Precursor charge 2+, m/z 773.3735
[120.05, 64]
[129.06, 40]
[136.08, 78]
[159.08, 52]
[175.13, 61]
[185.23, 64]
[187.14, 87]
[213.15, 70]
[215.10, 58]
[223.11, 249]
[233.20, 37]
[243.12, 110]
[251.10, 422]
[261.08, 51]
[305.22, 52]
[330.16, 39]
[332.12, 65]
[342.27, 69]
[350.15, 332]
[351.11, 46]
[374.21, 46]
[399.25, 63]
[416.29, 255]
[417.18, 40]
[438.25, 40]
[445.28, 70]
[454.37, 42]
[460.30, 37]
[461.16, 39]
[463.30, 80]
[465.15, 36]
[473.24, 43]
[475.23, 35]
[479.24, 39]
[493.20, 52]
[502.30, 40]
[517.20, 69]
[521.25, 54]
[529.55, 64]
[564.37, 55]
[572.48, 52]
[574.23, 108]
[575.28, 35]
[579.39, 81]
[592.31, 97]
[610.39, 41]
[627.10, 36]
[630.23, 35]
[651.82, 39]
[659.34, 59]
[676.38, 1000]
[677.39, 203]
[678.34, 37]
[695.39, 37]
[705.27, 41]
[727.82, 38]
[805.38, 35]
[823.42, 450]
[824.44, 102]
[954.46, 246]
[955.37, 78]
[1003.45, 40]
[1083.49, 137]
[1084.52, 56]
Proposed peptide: SYVLEMFPYPSGR 99%
Formula: C72H104N16O20S; Explained intensity: 74%; Order not fixed by the main ion series: S1-Y2, P10-G12
What each peak is: 175.13 = y1; 416.29 = y4; 579.39 = y5; 676.38 = y6; 823.42 = y7; 954.46 = y8; 1083.49 = y9; 251.10 = b2; 350.15 = b3; 463.30 = b4; 592.31 = b5; 215.10 = y2-NH3; 399.25 = y4-NH3; 659.34 = y6-NH3; 805.38 = y7-H2O; 233.20 = b2-H2O; 332.12 = b3-H2O; 445.28 = b4-H2O; 574.23 = b5-H2O; 705.27 = b6-H2O; 223.11 = a2; 564.37 = a5; 695.39 = a6; 120.05 = imm(F); 136.08 = imm(Y); 351.11 = b3 M+1; 417.18 = y4 M+1; 677.39 = y6 M+1; 824.44 = y7 M+1; 955.37 = y8 M+1; 1084.52 = y9 M+1

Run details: The study's record names Rhizobium sp. Leaf68 and Sphingomonas sp. Leaf257. The proteins underwent trypsin digestion. The mass spectrometer used was Orbitrap Fusion, with HCD as the fragmentation method. Fragment masses are of low resolution, good to about 0.5 m/z.